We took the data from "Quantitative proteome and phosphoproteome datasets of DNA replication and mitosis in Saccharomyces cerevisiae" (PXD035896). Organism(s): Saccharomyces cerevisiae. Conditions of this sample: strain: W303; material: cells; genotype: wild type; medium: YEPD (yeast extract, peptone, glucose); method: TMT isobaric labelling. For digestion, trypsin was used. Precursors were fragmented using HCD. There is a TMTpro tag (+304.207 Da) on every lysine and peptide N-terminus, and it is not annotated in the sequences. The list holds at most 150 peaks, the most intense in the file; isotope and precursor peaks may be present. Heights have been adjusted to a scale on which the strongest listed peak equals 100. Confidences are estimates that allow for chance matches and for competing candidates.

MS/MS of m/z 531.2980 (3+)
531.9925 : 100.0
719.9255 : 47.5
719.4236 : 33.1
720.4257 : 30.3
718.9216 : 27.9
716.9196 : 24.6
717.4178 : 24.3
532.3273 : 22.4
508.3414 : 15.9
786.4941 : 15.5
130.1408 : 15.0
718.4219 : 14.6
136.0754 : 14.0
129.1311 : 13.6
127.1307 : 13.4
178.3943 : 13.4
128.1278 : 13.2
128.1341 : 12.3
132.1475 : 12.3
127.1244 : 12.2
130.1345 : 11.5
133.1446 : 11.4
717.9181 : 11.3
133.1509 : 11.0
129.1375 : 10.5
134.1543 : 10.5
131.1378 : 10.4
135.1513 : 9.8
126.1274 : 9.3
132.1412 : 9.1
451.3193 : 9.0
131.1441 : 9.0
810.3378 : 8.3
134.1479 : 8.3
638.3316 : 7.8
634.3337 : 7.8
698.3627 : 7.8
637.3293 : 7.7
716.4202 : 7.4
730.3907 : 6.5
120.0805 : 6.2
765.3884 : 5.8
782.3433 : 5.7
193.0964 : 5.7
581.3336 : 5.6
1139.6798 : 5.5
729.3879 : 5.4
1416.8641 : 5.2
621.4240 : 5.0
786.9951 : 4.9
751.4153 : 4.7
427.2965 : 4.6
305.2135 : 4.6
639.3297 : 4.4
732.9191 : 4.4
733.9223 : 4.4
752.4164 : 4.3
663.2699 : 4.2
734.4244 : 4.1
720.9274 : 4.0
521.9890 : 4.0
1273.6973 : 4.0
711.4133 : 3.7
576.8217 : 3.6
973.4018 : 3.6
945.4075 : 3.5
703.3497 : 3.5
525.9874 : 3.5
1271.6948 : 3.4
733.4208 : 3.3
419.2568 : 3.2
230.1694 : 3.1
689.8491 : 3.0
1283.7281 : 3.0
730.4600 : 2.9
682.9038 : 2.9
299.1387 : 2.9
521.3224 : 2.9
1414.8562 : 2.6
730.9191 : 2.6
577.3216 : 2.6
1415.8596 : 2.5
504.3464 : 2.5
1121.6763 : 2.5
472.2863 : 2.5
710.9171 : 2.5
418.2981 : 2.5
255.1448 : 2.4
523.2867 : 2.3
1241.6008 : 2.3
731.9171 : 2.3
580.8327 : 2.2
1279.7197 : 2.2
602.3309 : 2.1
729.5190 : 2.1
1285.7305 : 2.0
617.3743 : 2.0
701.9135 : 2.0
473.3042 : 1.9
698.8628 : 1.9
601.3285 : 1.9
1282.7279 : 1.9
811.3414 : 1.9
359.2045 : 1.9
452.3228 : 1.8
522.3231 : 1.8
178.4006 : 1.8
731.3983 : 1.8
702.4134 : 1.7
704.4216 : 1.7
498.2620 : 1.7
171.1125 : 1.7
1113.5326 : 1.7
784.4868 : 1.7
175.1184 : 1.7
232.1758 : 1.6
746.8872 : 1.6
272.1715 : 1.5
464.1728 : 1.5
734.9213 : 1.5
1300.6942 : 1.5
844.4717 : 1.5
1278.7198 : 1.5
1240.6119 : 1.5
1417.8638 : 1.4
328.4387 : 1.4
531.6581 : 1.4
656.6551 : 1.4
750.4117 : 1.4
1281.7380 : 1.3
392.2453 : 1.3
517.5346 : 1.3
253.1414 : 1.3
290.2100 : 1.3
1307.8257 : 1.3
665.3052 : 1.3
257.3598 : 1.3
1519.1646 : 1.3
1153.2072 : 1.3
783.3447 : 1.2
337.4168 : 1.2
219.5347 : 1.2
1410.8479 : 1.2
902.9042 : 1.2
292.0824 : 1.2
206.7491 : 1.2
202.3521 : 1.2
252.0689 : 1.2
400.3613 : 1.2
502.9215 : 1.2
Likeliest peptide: SMNLLQELSPR
Certainty: 0.90
Alternative assignments: nothing close
Elemental formula: C62[13C]7H119N17[15N]2O21S
Bonds covered: 10 of 10
Protein match: Large ribosomal subunit protein mL40 (MRPL28, P36527)
Protein positions: 101-111
Peak annotations: 130.1408 reporter, 129.1311 reporter, 127.1307 reporter, 128.1278 reporter, 128.1341 reporter, 132.1475 reporter, 127.1244 reporter, 130.1345 reporter, 133.1446 reporter, 133.1509 reporter, 129.1375 reporter, 134.1543 reporter, 131.1378 reporter, 135.1513 reporter, 126.1274 reporter, 132.1412 reporter, 131.1441 reporter, 134.1479 reporter, 637.3293 b(3), 729.3879 y(6), 305.2135 tag ion, 472.2863 y(4), 255.1448 y(2)-NH3, 523.2867 b(2), 601.3285 y(5), 359.2045 y(3), 175.1184 y(1), 272.1715 y(2), 750.4117 b(4), 392.2453 b(1)